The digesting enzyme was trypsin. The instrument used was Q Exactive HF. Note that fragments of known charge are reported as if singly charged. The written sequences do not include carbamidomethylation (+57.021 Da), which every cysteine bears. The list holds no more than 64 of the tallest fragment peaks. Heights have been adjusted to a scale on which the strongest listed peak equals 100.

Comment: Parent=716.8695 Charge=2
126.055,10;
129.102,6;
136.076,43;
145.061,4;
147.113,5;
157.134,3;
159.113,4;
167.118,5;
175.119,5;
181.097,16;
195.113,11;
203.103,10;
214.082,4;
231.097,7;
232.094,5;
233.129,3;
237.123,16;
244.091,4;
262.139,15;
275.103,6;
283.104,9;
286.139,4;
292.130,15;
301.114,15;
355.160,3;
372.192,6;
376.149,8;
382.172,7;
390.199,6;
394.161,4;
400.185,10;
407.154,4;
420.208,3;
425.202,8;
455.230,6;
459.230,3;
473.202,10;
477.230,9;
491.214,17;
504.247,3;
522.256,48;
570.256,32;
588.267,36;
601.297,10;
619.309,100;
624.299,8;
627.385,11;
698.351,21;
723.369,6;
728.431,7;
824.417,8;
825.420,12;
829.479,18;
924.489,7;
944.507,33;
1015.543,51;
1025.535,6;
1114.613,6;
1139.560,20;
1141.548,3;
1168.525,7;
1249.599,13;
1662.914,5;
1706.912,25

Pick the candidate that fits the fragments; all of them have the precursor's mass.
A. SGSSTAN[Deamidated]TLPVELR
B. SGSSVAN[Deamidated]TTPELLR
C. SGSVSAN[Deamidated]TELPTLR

SGSSVAN[Deamidated]TTPELLR, option B. Matched b and y fragment ions: 5 for A, 9 for B and 7 for C.

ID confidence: 99%
Peak identities:
* 145.061 = b2
* 175.119 = y1
* 214.082 = b3-H2O
* 232.094 = b3
* 286.139 = internal VAN[Deamidated]
* 301.114 = b4-H2O
* 400.185 = b5-H2O
* 627.385 = y5
* 728.431 = y6
* 829.479 = y7
* 944.507 = y8
* 1015.543 = y9
* 1114.613 = y10